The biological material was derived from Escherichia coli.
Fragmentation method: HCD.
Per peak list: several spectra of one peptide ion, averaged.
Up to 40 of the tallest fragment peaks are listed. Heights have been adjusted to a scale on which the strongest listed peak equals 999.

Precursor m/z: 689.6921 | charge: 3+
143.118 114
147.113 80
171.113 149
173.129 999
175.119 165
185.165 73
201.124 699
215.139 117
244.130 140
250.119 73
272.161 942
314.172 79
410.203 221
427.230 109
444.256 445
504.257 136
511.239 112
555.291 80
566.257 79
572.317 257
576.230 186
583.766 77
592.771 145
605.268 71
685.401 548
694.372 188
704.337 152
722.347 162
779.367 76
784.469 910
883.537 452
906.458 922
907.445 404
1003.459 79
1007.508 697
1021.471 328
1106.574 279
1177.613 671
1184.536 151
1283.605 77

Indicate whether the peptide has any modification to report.
No modification to report.

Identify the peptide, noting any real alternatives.
ELDHAGVGQNYVVIQPTAR
Match confidence: 99%

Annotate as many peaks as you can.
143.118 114 ?
147.113 80 ?
171.113 149 ?
173.129 999 ?
175.119 165 y1
185.165 73 ?
201.124 699 ?
215.139 117 a2
244.130 140 ?
250.119 73 ?
272.161 942 ?
314.172 79 ?
410.203 221 ?
427.230 109 y4-NH3
444.256 445 y4
504.257 136 ?
511.239 112 b10^2
555.291 80 y5-NH3
566.257 79 b5
572.317 257 y5
576.230 186 ?
583.766 77 b11-H2O^2
592.771 145 b11^2
605.268 71 b6-H2O
685.401 548 y6
694.372 188 ?
704.337 152 b7-H2O
722.347 162 b7
779.367 76 b8
784.469 910 y7
883.537 452 y8
906.458 922 ?
907.445 404 ?
1003.459 79 b10-H2O
1007.508 697 ?
1021.471 328 b10
1106.574 279 ?
1177.613 671 ?
1184.536 151 b11
1283.605 77 b12

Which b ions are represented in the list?
b5, b7, b8, b10, b11 and b12.